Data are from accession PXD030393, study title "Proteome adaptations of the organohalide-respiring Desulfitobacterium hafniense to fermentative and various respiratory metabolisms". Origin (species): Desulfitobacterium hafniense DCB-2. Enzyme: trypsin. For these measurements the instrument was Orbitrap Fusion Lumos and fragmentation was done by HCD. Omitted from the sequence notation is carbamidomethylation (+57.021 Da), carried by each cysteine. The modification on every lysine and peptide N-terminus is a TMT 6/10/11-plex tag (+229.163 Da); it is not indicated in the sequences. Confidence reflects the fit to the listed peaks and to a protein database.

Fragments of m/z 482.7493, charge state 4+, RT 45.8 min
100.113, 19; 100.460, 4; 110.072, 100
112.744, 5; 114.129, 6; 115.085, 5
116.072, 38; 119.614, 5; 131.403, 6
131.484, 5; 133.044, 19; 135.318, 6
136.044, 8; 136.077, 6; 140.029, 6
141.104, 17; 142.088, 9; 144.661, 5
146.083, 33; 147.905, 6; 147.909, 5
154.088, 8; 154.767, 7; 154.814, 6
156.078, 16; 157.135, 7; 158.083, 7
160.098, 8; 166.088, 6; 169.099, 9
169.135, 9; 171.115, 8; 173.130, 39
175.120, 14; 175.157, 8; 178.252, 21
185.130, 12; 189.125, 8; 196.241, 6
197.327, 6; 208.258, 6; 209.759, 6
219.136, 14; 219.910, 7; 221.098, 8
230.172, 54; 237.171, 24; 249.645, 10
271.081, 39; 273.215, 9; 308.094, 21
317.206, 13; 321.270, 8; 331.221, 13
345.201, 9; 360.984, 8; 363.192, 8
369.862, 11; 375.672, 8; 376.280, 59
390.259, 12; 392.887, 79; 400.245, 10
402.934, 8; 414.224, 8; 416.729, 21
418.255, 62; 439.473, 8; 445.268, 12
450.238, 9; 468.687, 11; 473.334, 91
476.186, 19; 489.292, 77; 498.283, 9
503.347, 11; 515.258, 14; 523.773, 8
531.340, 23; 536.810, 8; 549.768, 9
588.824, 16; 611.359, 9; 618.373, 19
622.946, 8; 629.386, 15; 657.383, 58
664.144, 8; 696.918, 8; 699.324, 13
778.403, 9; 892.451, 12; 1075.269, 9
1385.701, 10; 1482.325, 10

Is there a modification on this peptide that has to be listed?
Negative.

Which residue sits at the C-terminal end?
Lysine (K)

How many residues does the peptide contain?
Length: 12 residues.

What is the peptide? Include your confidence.
1) TSISCNHCEHPK 0.99

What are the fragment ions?
110.072: imm(H)
473.334: y2
418.255: b2
376.280: y1
230.172: cleaved tag
237.171: y2²⁺
531.340: b3
133.044: imm(C(cam))
618.373: b4
515.258: b7²⁺
331.221: b1
699.324: y9²⁺
892.451: b6
390.259: a2
503.347: a3
400.245: b2-H2O
778.403: b5
450.238: y5²⁺

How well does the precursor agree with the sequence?
The mass error is +12.2 ppm, as the calculated m/z is 482.7434.